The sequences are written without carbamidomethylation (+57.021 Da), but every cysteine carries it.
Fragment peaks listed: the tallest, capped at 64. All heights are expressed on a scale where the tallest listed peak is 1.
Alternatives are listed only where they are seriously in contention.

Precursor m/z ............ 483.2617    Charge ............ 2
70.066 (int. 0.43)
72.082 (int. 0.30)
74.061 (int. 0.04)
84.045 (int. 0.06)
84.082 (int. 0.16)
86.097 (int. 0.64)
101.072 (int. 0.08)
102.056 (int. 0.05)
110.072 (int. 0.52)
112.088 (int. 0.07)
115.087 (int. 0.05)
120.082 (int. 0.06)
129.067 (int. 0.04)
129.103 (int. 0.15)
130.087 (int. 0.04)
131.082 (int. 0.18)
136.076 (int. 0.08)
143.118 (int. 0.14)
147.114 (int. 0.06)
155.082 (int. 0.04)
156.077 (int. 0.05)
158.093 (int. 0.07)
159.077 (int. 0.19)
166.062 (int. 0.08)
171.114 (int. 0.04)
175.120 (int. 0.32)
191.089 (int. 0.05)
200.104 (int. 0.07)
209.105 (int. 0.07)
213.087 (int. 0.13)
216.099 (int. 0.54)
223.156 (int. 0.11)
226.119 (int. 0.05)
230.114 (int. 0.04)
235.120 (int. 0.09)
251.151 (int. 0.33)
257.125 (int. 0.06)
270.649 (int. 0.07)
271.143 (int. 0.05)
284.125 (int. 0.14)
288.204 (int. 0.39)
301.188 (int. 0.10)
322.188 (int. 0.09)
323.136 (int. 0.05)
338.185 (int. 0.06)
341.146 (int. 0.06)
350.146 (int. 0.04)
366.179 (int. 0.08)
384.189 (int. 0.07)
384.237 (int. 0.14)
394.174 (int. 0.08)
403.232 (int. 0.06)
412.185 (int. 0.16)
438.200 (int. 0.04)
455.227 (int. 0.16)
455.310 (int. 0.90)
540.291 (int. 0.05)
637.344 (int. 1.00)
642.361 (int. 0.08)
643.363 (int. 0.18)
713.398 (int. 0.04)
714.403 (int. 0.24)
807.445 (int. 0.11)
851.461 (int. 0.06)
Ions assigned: 70.066 = imm. P | 86.097 = imm. L/I | 101.072 = internal AG-CO | 110.072 = imm. H | 112.088 = imm. R-NH3 | 129.067 = internal AG | 131.082 = a_2 | 143.118 = internal GL-CO | 158.093 = y_1-NH3 | 159.077 = b_2 | 171.114 = internal GL | 175.120 = y_1 | 216.099 = b_3 | 235.120 = internal PH | 270.649 = y_4²⁺ | 288.204 = y_2 | 350.146 = internal PHD | 366.179 = internal HDL | 403.232 = y_3 | 540.291 = y_4 | 637.344 = y_5 | 807.445 = y_7
ID: SAGLPHDLR
Probability correct: 99%
Other contenders: -
Modifications: none
Elemental formula: C41H68N14O13
Calculated mass: 964.5090 Da
Error: -0.2 ppm
Share of listed intensity explained: 52%
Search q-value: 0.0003
From protein: NADH-quinone oxidoreductase subunit D (nqo3, A0ABY3Z3V3)

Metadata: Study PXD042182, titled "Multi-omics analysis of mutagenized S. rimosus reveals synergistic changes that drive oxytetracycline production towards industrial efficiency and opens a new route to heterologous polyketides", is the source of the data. The biological material was derived from Streptomyces rimosus subsp. rimosus. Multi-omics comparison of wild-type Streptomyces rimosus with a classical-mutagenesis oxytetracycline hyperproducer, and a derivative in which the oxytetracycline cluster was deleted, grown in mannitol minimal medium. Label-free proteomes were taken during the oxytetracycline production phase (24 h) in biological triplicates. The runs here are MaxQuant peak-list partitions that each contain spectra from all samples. Sample details: material: cells. Cleavage enzyme: trypsin. Instrument of acquisition: Q Exactive HF. The software merged each recognised isotope cluster into one peak at charge 1.